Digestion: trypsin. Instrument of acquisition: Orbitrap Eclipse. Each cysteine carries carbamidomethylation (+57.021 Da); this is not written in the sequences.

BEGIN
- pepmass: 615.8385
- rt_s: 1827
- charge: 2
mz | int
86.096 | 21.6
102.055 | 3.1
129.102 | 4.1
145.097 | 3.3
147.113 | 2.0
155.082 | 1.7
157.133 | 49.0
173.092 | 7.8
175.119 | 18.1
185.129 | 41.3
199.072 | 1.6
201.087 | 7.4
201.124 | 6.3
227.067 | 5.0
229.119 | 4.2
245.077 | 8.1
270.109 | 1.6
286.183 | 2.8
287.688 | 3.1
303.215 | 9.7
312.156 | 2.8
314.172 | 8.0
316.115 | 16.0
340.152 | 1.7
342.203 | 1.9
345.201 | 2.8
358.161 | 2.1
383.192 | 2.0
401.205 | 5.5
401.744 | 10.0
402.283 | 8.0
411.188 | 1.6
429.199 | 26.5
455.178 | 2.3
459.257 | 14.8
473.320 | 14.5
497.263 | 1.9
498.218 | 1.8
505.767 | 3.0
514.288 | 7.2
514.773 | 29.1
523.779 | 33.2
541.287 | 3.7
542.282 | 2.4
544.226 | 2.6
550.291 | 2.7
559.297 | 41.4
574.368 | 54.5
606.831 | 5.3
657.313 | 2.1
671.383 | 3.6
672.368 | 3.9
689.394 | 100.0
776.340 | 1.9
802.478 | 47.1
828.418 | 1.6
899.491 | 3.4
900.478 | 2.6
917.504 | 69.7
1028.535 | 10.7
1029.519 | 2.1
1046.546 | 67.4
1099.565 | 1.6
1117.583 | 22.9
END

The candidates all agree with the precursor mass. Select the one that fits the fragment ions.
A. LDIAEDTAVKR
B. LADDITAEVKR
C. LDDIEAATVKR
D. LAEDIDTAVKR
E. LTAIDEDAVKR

LAEDIDTAVKR, option D. Looking at matched b and y ions, we get 14 for A, 8 for B, 9 for C, 21 for D and 7 for E.

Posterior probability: 0.99
Fragment ions:
y6: 689.394
y8: 917.504
y9: 1046.546
y5: 574.368
a2: 157.133
y7: 802.478
y10 2+: 559.297
b2: 185.129
y9 2+: 523.779
y9-H2O 2+: 514.773
b4: 429.199
y10: 1117.583
imm(L/I): 86.096
y1: 175.119
AED internal: 316.115
y8 2+: 459.257
y4: 473.320
y9-H2O: 1028.535
y7 2+: 401.744
y2: 303.215
ED internal: 245.077
y3: 402.283
b3: 314.172
TA internal: 173.092
AE internal: 201.087
a5: 514.288
DI-CO internal: 201.124
a4: 401.205
parent-H2O 2+: 606.831
ED-H2O internal: 227.067
DI internal: 229.119
y6-NH3: 672.368
y6-H2O: 671.383
y8-H2O: 899.491
TA-CO internal: 145.097
y5 2+: 287.688
imm(E): 102.055
y6 2+: 345.201
y10-H2O 2+: 550.291
y8-NH3: 900.478
b5: 542.282
b6: 657.313
EDI internal: 358.161
y9-NH3: 1029.519
TA-H2O internal: 155.082
EDI-H2O internal: 340.152
b4-H2O: 411.188